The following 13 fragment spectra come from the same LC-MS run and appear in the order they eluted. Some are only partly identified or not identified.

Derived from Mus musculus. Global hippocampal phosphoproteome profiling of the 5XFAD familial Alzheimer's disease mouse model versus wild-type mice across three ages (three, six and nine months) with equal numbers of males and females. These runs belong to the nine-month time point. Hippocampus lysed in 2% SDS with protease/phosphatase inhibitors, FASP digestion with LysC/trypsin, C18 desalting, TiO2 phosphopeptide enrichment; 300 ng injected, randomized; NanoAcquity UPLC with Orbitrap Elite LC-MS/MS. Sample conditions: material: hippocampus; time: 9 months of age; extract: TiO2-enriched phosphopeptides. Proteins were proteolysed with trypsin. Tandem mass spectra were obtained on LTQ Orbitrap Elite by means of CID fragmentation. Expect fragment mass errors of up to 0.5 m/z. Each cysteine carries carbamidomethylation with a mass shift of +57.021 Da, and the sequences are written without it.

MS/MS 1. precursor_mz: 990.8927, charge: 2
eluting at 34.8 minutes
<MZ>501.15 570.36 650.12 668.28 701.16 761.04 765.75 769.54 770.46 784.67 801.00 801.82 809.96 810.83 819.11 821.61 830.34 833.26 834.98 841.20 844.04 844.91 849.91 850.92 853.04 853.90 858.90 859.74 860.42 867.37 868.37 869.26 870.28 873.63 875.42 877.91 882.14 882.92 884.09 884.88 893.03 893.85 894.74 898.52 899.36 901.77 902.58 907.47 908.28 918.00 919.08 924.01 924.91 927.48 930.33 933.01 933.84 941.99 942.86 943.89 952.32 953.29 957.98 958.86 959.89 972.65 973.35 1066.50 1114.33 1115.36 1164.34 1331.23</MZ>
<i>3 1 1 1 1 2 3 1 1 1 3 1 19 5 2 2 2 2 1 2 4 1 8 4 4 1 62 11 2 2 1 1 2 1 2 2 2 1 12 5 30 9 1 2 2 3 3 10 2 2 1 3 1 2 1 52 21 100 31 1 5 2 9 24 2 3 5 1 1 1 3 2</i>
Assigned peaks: none made
Ranked matches: no reliable match

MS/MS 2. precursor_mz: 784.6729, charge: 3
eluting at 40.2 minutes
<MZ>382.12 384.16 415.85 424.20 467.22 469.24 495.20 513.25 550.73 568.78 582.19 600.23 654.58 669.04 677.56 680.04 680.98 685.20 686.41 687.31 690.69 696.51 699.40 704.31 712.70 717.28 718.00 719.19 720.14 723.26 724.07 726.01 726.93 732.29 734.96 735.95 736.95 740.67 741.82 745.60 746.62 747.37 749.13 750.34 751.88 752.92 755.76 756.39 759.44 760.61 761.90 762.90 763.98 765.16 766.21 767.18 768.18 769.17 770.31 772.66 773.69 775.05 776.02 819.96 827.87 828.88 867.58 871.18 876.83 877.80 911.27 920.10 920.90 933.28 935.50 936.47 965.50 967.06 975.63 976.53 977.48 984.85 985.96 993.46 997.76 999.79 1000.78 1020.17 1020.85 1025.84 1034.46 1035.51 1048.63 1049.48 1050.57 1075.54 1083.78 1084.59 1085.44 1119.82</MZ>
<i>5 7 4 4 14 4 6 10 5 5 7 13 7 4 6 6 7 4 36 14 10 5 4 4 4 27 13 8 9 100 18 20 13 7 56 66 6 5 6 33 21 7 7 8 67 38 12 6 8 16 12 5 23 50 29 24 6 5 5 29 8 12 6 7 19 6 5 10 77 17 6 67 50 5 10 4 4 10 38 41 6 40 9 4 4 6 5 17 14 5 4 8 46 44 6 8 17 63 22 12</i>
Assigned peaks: {"y8++": 467.22, "y14++": 763.98, "y15++": 827.87, "y16++": 876.83, "y17++": 920.10, "y18++": 984.85, "y19++": 1020.17, "y20++": 1048.63, "y21+++": 723.26, "y22++": 1119.82, "b5": 384.16, "b6": 513.25, "b7": 600.23, "b11": 993.46, "y17-H3PO4++": 871.18, "y18-H3PO4++": 935.50, "precursor-H3PO4+++": 751.88}
Ranked matches: {"LAAGAESPQPASGNS[Phospho]PSEDDRSK isolated at M+1": "55%", "LAAGAESPQPASGN[Deamidated]SPSEDDRS[Phospho]K": "10%", "LAAGAESPQPAS[Phospho]GNSPSEDDRSK isolated at M+1": "10%"}

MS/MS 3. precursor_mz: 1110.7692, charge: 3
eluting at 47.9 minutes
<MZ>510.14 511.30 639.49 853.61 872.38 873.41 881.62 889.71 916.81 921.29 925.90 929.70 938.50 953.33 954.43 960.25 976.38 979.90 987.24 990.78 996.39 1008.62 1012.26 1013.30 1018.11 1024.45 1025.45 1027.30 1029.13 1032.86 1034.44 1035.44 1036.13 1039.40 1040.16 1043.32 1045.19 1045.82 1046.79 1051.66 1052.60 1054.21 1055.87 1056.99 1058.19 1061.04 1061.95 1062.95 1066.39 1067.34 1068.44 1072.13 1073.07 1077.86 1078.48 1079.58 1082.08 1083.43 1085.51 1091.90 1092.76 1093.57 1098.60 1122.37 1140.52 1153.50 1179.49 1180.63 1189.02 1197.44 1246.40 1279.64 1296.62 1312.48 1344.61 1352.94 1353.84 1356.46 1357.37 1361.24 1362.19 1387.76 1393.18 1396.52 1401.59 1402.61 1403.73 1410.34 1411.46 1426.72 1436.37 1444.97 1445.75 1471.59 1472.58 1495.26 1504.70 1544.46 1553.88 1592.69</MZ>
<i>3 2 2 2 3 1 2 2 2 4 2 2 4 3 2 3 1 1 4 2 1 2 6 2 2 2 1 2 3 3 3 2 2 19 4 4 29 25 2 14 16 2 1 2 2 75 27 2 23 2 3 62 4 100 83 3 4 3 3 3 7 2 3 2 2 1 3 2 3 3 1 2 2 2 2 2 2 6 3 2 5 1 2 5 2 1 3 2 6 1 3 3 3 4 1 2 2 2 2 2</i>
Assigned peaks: {"y4": 510.14, "y17++": 1045.19, "b12": 1356.46, "b13": 1471.59, "b16++": 925.90, "b20++": 1189.02, "b27++": 1592.69, "y9-NH3": 1052.60, "y18-H3PO4++": 1061.04, "b18-H3PO4++": 1018.11, "b21-H3PO4++": 1197.44, "b24-H3PO4++": 1362.19, "b25-H3PO4++": 1445.75, "precursor-H3PO4+++": 1077.86, "b12 isotope": 1357.37, "b13 isotope": 1472.58}
Ranked matches: {"HSSDVLKEESEDDQNHS[Phospho]DEDN[Deamidated]TEVS[Phospho]PVK": "50%", "HSSDVLKEESEDDQN[Deamidated]HS[Phospho]DEDNTEVS[Phospho]PVK": "25%", "HSSDVLKEESEDDQ[Deamidated]NHS[Phospho]DEDNTEVS[Phospho]PVK": "10%", "HSSDVLKEESEDDQNHS[Phospho]DEDNTEVS[Phospho]PVK isolated at M+1": "5%"}
The 1 Da shift has two readings: isotope or deamidation.

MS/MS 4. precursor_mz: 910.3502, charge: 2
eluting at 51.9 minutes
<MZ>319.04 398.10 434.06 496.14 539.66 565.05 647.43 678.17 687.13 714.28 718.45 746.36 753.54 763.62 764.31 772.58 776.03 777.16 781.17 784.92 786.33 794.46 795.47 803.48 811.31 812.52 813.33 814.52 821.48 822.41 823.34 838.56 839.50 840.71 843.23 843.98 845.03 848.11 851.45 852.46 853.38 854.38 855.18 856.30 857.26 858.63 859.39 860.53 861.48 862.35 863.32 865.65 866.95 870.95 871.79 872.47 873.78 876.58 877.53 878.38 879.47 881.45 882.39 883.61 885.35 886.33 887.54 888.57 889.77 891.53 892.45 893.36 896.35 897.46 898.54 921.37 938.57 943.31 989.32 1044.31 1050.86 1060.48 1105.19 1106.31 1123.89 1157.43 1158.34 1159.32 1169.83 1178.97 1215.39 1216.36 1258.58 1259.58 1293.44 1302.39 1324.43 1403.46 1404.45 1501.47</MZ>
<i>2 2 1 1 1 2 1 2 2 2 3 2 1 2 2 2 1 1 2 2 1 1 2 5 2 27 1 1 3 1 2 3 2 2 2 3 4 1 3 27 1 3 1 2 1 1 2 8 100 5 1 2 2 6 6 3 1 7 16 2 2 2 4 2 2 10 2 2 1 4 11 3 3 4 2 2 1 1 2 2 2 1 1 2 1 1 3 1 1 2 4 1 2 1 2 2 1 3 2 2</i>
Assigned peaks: {"b7": 877.53, "b10": 1106.31, "b4-H3PO4": 398.10, "b7-NH3": 860.53, "b13-H3PO4": 1403.46, "precursor-H3PO4++": 861.48, "b7 isotope": 878.38, "b13-H3PO4 isotope": 1404.45}
Ranked matches: {"S[Phospho]RTAS[Phospho]LTSAAS[Phospho]IDGSR": "60%", "SRT[Phospho]AS[Phospho]LTSAAS[Phospho]IDGSR": "30%"}
Positional isomers that this scan does not fully resolve.

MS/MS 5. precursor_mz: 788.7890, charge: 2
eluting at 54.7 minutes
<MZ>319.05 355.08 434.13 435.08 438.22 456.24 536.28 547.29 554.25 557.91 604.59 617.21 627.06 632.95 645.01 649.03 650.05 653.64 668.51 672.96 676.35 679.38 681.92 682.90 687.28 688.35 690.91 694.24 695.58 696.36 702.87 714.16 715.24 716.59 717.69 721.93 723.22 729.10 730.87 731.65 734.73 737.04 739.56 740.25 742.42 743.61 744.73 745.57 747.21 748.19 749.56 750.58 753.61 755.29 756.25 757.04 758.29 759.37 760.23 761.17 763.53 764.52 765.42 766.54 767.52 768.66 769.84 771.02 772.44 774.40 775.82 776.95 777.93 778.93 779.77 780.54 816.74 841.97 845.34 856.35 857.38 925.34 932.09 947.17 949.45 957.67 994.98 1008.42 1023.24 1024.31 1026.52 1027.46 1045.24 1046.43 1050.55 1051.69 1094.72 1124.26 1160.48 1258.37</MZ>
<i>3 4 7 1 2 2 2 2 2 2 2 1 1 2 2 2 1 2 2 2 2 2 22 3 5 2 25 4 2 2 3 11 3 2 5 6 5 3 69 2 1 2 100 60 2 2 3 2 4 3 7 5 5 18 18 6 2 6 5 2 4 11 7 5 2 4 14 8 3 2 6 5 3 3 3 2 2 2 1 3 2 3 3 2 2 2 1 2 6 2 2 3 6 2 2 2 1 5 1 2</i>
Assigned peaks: {"y3": 319.05, "y4": 434.13, "y5": 547.29, "y6": 714.16, "y8": 856.35, "y9": 1023.24, "y10": 1124.26, "b11": 1258.37, "y7-H3PO4": 687.28, "y8-H3PO4": 758.29, "y9-H3PO4": 925.34, "b4-H3PO4": 355.08, "b5-H3PO4": 456.24, "b7-H3PO4": 694.24, "b9-H3PO4": 932.09, "b10-H3PO4": 1045.24, "precursor-H3PO4++": 739.56, "y7-H3PO4 isotope": 688.35, "y6 isotope": 715.24, "y8 isotope": 857.38, "y9 isotope": 1024.31, "b10-H3PO4 isotope": 1046.43}
Ranked matches: {"TAS[Phospho]LTS[Phospho]AAS[Phospho]IDGSR": "85%", "T[Phospho]ASLTS[Phospho]AAS[Phospho]IDGSR": "15%"}
Positional isomers that this scan does not fully resolve.
Theoretical neutral mass: 1575.5620 Da
Bonds covered: 7 of 13

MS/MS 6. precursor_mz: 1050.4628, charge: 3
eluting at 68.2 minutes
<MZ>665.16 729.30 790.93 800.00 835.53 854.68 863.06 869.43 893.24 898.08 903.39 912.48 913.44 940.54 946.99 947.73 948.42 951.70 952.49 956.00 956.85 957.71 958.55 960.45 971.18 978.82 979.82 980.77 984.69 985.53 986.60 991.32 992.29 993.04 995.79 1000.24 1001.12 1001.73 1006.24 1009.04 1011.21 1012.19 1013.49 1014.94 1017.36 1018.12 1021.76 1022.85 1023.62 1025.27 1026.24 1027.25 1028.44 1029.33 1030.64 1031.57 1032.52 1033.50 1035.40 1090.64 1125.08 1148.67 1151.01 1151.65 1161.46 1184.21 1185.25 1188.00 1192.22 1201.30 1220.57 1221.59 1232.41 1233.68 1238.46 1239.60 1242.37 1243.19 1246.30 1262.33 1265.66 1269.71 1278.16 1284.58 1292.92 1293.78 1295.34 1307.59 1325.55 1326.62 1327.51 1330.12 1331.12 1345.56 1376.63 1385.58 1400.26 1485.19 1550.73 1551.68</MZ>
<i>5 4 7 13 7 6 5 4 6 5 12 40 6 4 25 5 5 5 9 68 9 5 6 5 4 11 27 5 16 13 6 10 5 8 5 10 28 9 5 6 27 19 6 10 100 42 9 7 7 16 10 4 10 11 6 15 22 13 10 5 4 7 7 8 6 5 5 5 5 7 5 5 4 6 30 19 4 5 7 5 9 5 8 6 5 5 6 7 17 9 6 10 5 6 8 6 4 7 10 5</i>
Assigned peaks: {"y6": 665.16, "y12": 1345.56, "y14++": 800.00, "y17++": 912.48, "y18++": 956.00, "y22++": 1148.67, "y24++": 1265.66, "b8": 940.54, "b11": 1238.46, "b12": 1325.55, "b15": 1550.73, "y18-H2O++": 946.99, "precursor-H3PO4+++": 1017.36, "b11 isotope": 1239.60, "b12 isotope": 1326.62, "b15 isotope": 1551.68}
Ranked matches: {"QVVEYYASQGISPGAPRPS[Phospho]TPAM[Oxidation]TPS[Phospho]PSP isolated at M+1": "20%", "QVVEYYASQGISPGAPRPS[Phospho]TPAM[Oxidation]TPSPS[Phospho]P isolated at M+1": "20%", "QVVEYYASQGISPGAPRPST[Phospho]PAM[Oxidation]TPS[Phospho]PSP isolated at M+1": "15%", "QVVEYYASQGISPGAPRPST[Phospho]PAM[Oxidation]TPSPS[Phospho]P isolated at M+1": "15%"}
Positional isomers that this scan does not fully resolve.

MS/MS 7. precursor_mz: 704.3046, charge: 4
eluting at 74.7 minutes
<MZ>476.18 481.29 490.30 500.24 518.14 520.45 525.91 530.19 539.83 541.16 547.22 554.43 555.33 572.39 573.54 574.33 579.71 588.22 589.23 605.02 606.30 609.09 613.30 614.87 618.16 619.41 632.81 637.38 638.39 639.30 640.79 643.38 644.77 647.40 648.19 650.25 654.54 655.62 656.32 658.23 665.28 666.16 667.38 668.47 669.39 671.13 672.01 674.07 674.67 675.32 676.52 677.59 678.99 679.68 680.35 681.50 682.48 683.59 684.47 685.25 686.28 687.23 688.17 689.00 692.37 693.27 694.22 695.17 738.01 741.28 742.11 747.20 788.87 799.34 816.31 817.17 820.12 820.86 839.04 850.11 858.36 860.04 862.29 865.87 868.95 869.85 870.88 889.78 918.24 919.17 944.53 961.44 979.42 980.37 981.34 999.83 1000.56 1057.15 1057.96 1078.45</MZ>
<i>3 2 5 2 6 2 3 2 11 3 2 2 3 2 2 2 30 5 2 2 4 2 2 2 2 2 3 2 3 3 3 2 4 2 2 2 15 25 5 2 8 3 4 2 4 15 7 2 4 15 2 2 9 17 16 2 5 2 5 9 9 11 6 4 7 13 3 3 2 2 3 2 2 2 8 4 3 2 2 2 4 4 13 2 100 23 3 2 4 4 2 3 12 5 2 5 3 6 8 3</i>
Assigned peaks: {"b9": 979.42, "b12++": 654.54, "y15-H3PO4++": 868.95, "y15-H3PO4+++": 579.71, "precursor-H3PO4++++": 679.68, "b9 isotope": 980.37}
Ranked matches: {"EFGDTGEGWKTVEMS[Phospho]PAYTEEELK isolated at M+1": "70%", "EFGDT[Phospho]GEGWKTVEMSPAYTEEELK isolated at M+1": "20%", "EFGDTGEGWKT[Phospho]VEMSPAYTEEELK isolated at M+1": "5%"}
Positional isomers that this scan does not fully resolve.

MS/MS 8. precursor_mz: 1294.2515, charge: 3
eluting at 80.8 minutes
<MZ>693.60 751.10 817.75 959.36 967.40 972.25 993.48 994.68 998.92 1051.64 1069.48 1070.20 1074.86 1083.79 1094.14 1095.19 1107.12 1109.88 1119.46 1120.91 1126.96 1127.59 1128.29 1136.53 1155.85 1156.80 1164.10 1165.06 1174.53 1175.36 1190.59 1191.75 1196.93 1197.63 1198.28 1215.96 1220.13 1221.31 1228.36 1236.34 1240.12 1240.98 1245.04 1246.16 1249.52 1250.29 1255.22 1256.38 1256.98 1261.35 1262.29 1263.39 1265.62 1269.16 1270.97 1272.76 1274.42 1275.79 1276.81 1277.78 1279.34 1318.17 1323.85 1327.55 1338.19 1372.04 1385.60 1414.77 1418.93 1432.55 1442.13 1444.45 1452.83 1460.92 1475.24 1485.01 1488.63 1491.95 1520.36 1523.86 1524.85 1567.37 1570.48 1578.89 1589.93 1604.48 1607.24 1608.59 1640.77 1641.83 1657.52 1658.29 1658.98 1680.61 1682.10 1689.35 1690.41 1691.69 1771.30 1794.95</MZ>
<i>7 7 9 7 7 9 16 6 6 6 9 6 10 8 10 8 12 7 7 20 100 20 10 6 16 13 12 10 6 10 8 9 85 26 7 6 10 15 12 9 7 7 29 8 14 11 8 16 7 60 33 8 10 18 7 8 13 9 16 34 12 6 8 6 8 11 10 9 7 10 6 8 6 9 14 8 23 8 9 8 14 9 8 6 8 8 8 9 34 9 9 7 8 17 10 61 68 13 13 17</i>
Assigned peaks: {"y8": 993.48, "y20++": 1107.12, "y21++": 1155.85, "y23++": 1249.52, "y27++": 1488.63, "y28++": 1523.86, "y29++": 1567.37, "y30++": 1640.77, "y31++": 1689.35, "y31+++": 1126.96, "y33+++": 1196.93, "b27++": 1444.45, "precursor-H3PO4+++": 1261.35, "y8 isotope": 994.68}
Ranked matches: {"YEPIPFSASM[Oxidation]NESTPTGITDHIAQGPEPNLEES[Phospho]PK isolated at M+1": "75%"}

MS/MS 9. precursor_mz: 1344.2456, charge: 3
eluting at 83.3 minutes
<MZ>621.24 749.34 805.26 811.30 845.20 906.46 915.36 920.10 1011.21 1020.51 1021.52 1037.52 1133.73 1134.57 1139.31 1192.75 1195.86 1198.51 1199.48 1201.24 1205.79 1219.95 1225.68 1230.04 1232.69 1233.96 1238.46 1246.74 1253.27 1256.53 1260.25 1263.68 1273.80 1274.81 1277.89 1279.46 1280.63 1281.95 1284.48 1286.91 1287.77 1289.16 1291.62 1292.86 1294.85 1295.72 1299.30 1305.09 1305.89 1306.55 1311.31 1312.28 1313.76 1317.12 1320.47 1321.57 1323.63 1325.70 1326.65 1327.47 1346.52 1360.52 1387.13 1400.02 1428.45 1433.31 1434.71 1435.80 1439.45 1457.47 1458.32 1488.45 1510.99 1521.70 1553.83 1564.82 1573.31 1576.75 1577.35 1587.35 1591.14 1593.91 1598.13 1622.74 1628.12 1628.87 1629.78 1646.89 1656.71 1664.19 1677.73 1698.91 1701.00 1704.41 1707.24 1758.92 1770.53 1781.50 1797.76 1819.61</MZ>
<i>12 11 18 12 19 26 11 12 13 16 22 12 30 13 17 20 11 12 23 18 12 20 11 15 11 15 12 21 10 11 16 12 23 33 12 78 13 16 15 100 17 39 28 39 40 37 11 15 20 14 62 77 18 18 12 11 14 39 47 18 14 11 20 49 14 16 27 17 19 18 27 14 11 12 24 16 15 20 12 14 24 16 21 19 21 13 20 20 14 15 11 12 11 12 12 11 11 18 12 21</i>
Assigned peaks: {"y7": 805.26, "y8": 906.46, "y9": 1020.51, "y10": 1133.73, "y11": 1232.69, "y13": 1434.71, "y15": 1622.74, "y17++": 920.10, "y24++": 1286.91, "y26++": 1387.13, "b7": 845.20, "b11": 1256.53, "b13": 1457.47, "b21++": 1139.31, "b23-H3PO4++": 1198.51, "b24-H2O++": 1289.16, "b25-H3PO4++": 1292.86, "b27-H3PO4++": 1400.02, "b13-H2O or b27-H2O++": 1439.45, "precursor-H3PO4+++": 1311.31, "y10 isotope": 1134.57, "y13 isotope": 1435.80}
Ranked matches: {"KSM[Oxidation]S[Phospho]EDAGPQESNPSADDFTSESTSDVLNTSLETVTR isolated at M+2": "35%", "KS[Phospho]M[Oxidation]SEDAGPQESNPSADDFTSESTSDVLNTSLETVTR isolated at M+2": "35%", "KS[Phospho]M[Oxidation]SEDAGPQESN[Deamidated]PSADDFTSESTSDVLNTSLETVTR isolated at M+1": "5%"}

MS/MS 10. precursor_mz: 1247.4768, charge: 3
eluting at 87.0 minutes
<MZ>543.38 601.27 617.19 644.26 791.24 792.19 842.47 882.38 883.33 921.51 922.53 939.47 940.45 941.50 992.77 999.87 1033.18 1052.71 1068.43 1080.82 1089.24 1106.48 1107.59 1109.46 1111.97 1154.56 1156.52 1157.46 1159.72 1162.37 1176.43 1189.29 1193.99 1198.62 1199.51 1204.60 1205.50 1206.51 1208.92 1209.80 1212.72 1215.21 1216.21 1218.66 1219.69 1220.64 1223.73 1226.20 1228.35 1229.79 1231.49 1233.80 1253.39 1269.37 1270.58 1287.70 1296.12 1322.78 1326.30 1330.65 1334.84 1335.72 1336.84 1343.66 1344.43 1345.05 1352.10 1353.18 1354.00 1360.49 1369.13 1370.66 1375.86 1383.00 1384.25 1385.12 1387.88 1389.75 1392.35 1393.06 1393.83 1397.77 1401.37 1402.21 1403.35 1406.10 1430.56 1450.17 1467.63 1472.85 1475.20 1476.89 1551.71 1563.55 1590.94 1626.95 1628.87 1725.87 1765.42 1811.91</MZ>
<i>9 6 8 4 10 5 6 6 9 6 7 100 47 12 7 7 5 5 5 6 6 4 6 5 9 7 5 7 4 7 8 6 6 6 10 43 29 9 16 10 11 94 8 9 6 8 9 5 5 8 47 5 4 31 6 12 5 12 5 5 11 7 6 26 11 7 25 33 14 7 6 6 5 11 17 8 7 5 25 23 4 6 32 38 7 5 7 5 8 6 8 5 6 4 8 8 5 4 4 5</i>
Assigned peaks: {"y8": 939.47, "y9": 1052.71, "y10": 1199.51, "y23++": 1353.18, "y31+++": 1204.60, "b24++": 1401.37, "b16-H3PO4++": 882.38, "b23-H3PO4++": 1296.12, "precursor-H3PO4+++": 1215.21}
Ranked matches: {"EDDEDSDDDGS[Phospho]DEEIDES[Phospho]LAAQ[Deamidated]FLNSGNVRHR": "15%", "EDDEDSDDDGS[Phospho]DEEIDES[Phospho]LAAQFLNSGNVRHR isolated at M+1": "10%"}
The 1 Da shift has two readings: isotope or deamidation.

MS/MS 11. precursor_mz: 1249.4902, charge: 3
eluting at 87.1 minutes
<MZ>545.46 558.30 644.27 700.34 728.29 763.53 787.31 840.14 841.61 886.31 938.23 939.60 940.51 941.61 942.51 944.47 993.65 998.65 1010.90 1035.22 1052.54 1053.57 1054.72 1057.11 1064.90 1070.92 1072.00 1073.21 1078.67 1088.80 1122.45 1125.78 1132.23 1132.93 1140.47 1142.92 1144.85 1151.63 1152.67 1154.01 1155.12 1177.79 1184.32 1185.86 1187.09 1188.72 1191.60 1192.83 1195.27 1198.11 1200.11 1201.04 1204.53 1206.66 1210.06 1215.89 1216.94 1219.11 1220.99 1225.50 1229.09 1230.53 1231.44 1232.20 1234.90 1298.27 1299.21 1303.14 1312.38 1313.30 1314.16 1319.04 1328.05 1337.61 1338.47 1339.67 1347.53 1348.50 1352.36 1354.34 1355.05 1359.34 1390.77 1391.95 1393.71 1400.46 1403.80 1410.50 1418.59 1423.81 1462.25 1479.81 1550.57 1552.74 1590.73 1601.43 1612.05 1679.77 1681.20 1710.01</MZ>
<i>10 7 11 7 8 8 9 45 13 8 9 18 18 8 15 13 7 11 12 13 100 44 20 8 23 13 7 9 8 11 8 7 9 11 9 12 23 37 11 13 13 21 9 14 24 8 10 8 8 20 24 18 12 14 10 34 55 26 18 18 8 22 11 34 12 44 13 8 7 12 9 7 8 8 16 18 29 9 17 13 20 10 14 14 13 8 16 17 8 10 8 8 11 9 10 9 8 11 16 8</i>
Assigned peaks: {"y6": 644.27, "y8": 840.14, "y10": 1052.54, "y11": 1151.63, "y12": 1337.61, "y26++": 1479.81, "y29++": 1681.20, "b7": 787.31, "b10": 1073.21, "b23++": 1347.53, "y20-H2O++": 1122.45, "y22-H3PO4++": 1230.53, "b22++ or b23-H3PO4++": 1298.27, "b23-H2O++ or b12-NH3": 1338.47, "precursor-H3PO4+++": 1216.94, "y10 isotope": 1053.57, "y11 isotope": 1152.67}
Ranked matches: {"TDPACLETGQDS[Phospho]EDDS[Phospho]GEPEDWVPDPVDADPVK isolated at M+1": "65%", "TDPACLET[Phospho]GQDS[Phospho]EDDSGEPEDWVPDPVDADPVK isolated at M+1": "10%", "TDPACLET[Phospho]GQDSEDDS[Phospho]GEPEDWVPDPVDADPVK isolated at M+1": "5%"}
Positional isomers that this scan does not fully resolve.

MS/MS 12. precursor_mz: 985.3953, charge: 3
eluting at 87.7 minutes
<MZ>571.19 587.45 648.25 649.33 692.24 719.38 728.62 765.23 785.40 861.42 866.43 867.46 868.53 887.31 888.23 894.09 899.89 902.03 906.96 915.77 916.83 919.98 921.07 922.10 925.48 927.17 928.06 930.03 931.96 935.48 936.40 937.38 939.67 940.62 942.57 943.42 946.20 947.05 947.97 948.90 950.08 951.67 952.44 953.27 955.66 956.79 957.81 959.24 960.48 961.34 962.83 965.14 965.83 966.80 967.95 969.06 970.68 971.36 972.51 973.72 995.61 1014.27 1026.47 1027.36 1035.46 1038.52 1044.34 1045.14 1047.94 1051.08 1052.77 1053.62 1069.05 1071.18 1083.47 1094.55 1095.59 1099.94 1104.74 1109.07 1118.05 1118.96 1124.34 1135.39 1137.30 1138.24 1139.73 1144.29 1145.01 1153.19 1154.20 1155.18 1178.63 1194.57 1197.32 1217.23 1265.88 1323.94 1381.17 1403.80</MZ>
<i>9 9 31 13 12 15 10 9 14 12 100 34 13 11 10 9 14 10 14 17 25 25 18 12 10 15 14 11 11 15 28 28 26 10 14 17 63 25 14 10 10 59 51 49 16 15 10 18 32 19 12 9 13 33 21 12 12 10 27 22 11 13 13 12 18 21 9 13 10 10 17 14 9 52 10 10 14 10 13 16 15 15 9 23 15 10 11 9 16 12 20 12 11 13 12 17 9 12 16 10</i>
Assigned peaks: {"y6": 648.25, "y7": 719.38, "y8": 866.43, "y10": 1052.77, "y17++": 899.89, "b6": 765.23, "b15++": 915.77, "b16++": 951.67, "b18++": 1044.34, "b19++": 1118.05, "b17-H3PO4++": 946.20, "b19-H3PO4++": 1069.05, "y6 isotope": 649.33, "y8 isotope": 867.46}
Ranked matches: {"S[Phospho]EDDS[Phospho]AKFDSNEEDTASVFAPSFGLK isolated at M+1": "60%", "S[Phospho]EDDSAKFDS[Phospho]NEEDTASVFAPSFGLK isolated at M+1": "10%", "SEDDS[Phospho]AKFDS[Phospho]NEEDTASVFAPSFGLK isolated at M+1": "10%"}
Positional isomers that this scan does not fully resolve.

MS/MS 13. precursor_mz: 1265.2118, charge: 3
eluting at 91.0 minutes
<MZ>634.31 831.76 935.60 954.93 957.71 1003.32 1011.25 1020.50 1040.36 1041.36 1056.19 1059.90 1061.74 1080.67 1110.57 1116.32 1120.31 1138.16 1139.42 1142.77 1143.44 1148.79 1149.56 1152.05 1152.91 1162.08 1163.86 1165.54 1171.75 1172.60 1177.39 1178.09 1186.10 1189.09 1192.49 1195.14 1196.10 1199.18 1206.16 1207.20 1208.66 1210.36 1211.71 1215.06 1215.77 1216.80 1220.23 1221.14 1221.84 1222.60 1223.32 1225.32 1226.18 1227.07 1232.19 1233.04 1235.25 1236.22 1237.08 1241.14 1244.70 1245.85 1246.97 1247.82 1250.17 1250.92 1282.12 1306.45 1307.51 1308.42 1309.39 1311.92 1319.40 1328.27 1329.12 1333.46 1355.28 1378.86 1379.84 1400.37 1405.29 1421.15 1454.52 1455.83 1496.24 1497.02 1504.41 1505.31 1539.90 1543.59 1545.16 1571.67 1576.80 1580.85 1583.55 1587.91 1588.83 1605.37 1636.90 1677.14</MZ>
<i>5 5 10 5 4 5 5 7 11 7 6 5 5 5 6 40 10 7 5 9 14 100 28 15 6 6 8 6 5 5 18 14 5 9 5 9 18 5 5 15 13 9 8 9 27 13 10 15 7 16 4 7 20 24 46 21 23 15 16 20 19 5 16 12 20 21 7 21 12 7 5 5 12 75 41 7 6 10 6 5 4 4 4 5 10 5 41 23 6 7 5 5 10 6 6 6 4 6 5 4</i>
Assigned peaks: {"y5": 634.31, "y11": 1306.45, "y20++": 1152.05, "y24++": 1328.27, "y25++": 1378.86, "y27++": 1455.83, "y28++": 1504.41, "y30++": 1605.37, "y10-NH3": 1192.49, "b11-H3PO4": 1040.36, "b11-H2O": 1120.31, "b24-H3PO4++": 1195.14, "b24-H2O++ or b12": 1235.25, "precursor-H3PO4+++": 1232.19, "b11-H3PO4 isotope": 1041.36, "y11 isotope": 1307.51}
Ranked matches: {"DFS[Phospho]PGDSPPGTPPASPLSSAWHAFPEEDSDSPQFR isolated at M+1": "60%", "DFSPGDS[Phospho]PPGTPPASPLSSAWHAFPEEDSDSPQFR isolated at M+1": "15%"}
Positional isomers that this scan does not fully resolve.